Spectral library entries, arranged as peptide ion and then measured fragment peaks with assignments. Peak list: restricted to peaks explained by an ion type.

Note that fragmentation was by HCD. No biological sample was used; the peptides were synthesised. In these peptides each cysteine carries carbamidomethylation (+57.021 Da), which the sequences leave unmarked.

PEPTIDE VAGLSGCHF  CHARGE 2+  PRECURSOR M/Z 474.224
143.118 -> 34 <a2>;
171.113 -> 46 <b2>;
228.134 -> 21 <b3>;
242.150 -> 2 <int. AGL>;
303.145 -> 5 <y2>;
313.223 -> 21 <a4>;
341.218 -> 9 <b4>;
360.660 -> 2 <y6²⁺>;
380.166 -> 3 <y7-H2O²⁺>;
389.172 -> 3 <y7²⁺>;
400.256 -> 1 <a5>;
410.241 -> 2 <b5-H2O>;
415.683 -> 1 <y8-H2O²⁺>;
424.690 -> 8 <y8²⁺>;
428.248 -> 2 <b5>;
442.148 -> 1 <int. SGCH>;
463.174 -> 1 <y3>;
465.219 -> 6 <parent-H2O²⁺>;
520.197 -> 14 <y4>;
589.216 -> 2 <y5-H2O>;
607.229 -> 62 <y5>;
720.314 -> 8 <y6>;
759.325 -> 3 <y7-H2O>;
777.335 -> 100 <y7>;
848.372 -> 36 <y8>
Chance of being right: 99%

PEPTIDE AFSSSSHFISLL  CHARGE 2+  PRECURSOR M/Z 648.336
120.081 -> 37 <Imm-F>;
132.102 -> 40 <y1>;
173.129 -> 26 <int. IS-CO>;
191.118 -> 100 <a2>;
201.123 -> 48 <int. IS>;
219.113 -> 51 <b2>;
245.186 -> 45 <y2>;
288.134 -> 3 <b3-H2O>;
306.145 -> 13 <b3>;
332.218 -> 18 <y3>;
375.166 -> 6 <b4-H2O>;
473.728 -> 4 <b9-H2O²⁺>;
482.730 -> 5 <b9²⁺>;
517.240 -> 28 <b10-H2O²⁺>;
526.246 -> 16 <b10²⁺>;
539.283 -> 4 <y10²⁺>;
573.783 -> 17 <b11-H2O²⁺>;
582.789 -> 8 <b11²⁺>;
612.816 -> 4 <y11²⁺>;
639.331 -> 9 <parent-H2O²⁺>;
704.301 -> 7 <b7>;
729.429 -> 3 <y6>;
816.461 -> 7 <y7>;
851.369 -> 26 <b8>;
903.493 -> 14 <y8>;
936.458 -> 6 <a9>;
964.452 -> 79 <b9>;
990.525 -> 21 <y9>;
1033.474 -> 79 <b10-H2O>;
1051.484 -> 94 <b10>;
1059.545 -> 7 <y10-H2O>;
1077.557 -> 94 <y10>;
1146.557 -> 32 <b11-H2O>;
1164.569 -> 33 <b11>
Chance of being right: 99%

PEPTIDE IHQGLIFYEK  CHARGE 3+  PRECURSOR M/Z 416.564
110.071 -> 5 <Imm-H>;
120.081 -> 35 <Imm-F>;
129.102 -> 7 <y1-H2O>;
130.086 -> 5 <y1-NH3>;
136.076 -> 7 <Imm-Y>;
147.113 -> 14 <y1>;
218.618 -> 2 <b4²⁺>;
220.113 -> 2 <y3²⁺>;
223.155 -> 1 <a2>;
251.150 -> 17 <b2>;
258.145 -> 21 <y2-H2O>;
265.118 -> 4 <int. YE-CO>;
266.125 -> 5 <int. HQ>;
266.648 -> 2 <b5-NH3²⁺>;
275.162 -> 2 <b5²⁺>;
276.155 -> 26 <y2>;
283.144 -> 17 <int. FY-CO>;
293.113 -> 5 <int. YE>;
293.647 -> 15 <y4²⁺>;
299.172 -> 4 <int. QGL>;
311.139 -> 12 <int. FY>;
323.146 -> 2 <int. HQG>;
350.191 -> 3 <y5²⁺>;
379.209 -> 7 <b3>;
408.236 -> 3 <a4>;
412.255 -> 2 <int. QGLI>;
419.207 -> 3 <b4-NH3>;
424.223 -> 2 <int. IFY>;
436.230 -> 42 <b4>;
439.219 -> 45 <y3>;
521.319 -> 22 <a5>;
531.304 -> 2 <b5-H2O>;
532.285 -> 6 <b5-NH3>;
549.314 -> 87 <b5>;
568.279 -> 2 <y4-H2O>;
586.287 -> 100 <y4>;
634.405 -> 2 <a6>;
645.373 -> 1 <b6-NH3>;
662.399 -> 16 <b6>;
699.371 -> 20 <y5>
Chance of being right: 99%

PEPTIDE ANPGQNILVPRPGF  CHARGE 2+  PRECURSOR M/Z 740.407
120.081 -> 4 <Imm-F>;
155.082 -> 10 <int. PG>;
169.061 -> 6 <b2-NH3>;
186.087 -> 13 <b2>;
200.140 -> 3 <int. NI-CO>;
228.134 -> 4 <int. NI>;
243.109 -> 5 <int. QN>;
254.161 -> 15 <int. PR>;
255.143 -> 8 <a3>;
266.112 -> 3 <b3-NH3>;
283.140 -> 36 <b3>;
300.129 -> 4 <int. GQN>;
320.161 -> 19 <y3>;
323.136 -> 6 <b4-NH3>;
341.219 -> 4 <int. NIL>;
353.231 -> 3 <int. VPR>;
397.183 -> 29 <int. NPGQ>;
451.192 -> 3 <b5-NH3>;
459.237 -> 3 <y4-NH3>;
466.315 -> 3 <int. LVPR>;
476.262 -> 3 <y4>;
510.268 -> 23 <int. PGQNI>;
556.287 -> 10 <y5-NH3>;
565.232 -> 5 <b6-NH3>;
573.314 -> 100 <y5>;
623.353 -> 7 <int. PGQNIL>;
647.865 -> 4 <y12²⁺>;
672.383 -> 50 <y6>;
678.319 -> 4 <b7-NH3>;
785.467 -> 94 <y7>;
898.551 -> 26 <y8>;
995.566 -> 4 <y9-NH3>;
1012.594 -> 36 <y9>;
1123.625 -> 4 <y10-NH3>;
1140.653 -> 10 <y10>;
1180.641 -> 3 <y11-NH3>;
1197.675 -> 18 <y11>;
1294.728 -> 12 <y12>
Chance of being right: 99%

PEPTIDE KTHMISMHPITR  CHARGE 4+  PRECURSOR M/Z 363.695
110.071 -> 97 <Imm-H>;
175.119 -> 9 <y1>;
175.595 -> 5 <b3-NH3²⁺>;
183.149 -> 12 <int. PI-CO>;
211.144 -> 4 <int. PI>;
239.113 -> 6 <int. TH>;
243.655 -> 100 <y4²⁺>;
269.106 -> 5 <int. HM>;
276.166 -> 25 <y2>;
312.184 -> 20 <y5²⁺>;
338.129 -> 4 <int. SMH-H2O>;
341.172 -> 5 <b6-NH3²⁺>;
350.181 -> 15 <b3-NH3>;
356.138 -> 11 <int. SMH>;
359.438 -> 61 <parent-NH3⁴⁺>;
359.689 -> 39 <parent-NH3⁴⁺ M+1>;
367.208 -> 8 <b3>;
377.706 -> 4 <y6²⁺>;
389.250 -> 34 <y3>;
408.210 -> 5 <y10³⁺>;
421.221 -> 41 <y7²⁺>;
441.893 -> 23 <y11³⁺>;
469.223 -> 4 <int. HMIS>;
475.223 -> 5 <b8-NH3²⁺>;
477.762 -> 27 <y8²⁺>;
481.220 -> 8 <b4-NH3>;
486.303 -> 95 <y4>;
498.248 -> 4 <b4>;
543.283 -> 12 <y9²⁺>;
594.306 -> 4 <b5-NH3>;
623.360 -> 10 <y5>;
681.339 -> 7 <b6-NH3>;
829.406 -> 4 <b7>;
841.435 -> 6 <y7>
Chance of being right: 99%